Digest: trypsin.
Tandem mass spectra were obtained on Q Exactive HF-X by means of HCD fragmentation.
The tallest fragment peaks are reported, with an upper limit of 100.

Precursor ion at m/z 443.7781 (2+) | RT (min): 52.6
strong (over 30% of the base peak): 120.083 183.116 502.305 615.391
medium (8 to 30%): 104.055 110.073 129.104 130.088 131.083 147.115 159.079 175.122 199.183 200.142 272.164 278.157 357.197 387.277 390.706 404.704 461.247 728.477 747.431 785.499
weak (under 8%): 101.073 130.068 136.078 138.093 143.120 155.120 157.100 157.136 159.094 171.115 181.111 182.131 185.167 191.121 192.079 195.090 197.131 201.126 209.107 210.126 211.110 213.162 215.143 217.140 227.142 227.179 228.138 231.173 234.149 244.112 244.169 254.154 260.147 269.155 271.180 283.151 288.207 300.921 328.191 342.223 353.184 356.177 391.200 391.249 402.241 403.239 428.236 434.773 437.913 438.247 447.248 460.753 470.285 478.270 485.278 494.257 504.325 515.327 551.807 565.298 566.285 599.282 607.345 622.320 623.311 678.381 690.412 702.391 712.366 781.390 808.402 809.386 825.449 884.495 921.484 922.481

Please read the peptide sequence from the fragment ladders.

Neutral precursor mass: 885.542 Da, from m/z 443.7781 at charge 2+.

y ions read from the C-terminal end; the starting point is water plus a proton (19.018):
y1 175.122: +156.104 = R
y2 288.207: +113.085 = L/I
y3 387.277: +99.070 = V
y4 502.305: +115.028 = D
y5 615.391: +113.086 = L/I
y6 728.477: +113.086 = L/I
y7 785.499: +57.022 = G
Interval from the last y ion to the full peptide (MH+): 101.05 = T

From the N-terminus, the b series, with one proton (1.007) as its origin:
b2 159.079: +158.072 = maybe A + S, or G + T; order not shown
b3 272.164: +113.085 = L/I

The matched sequence, TGIIDVLR, has a theoretical mass of 885.528 Da. The masses do not tell L from I, so that choice is not read from the ladders.

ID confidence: 99%
Peak annotations:
| m/z | ion |
|---|---|
| 131.083 | a2 |
| 159.079 | b2 |
| 175.122 | y1 |
| 244.169 | a3 |
| 254.154 | b3-H2O |
| 271.180 | y2-NH3 |
| 272.164 | b3 |
| 288.207 | y2 |
| 328.191 | int(IDV) |
| 387.277 | y3 |
| 434.773 | parent-H2O^2+ |
| 485.278 | y4-NH3 |
| 502.305 | y4 |
| 615.391 | y5 |
| 728.477 | y6 |
| 785.499 | y7 |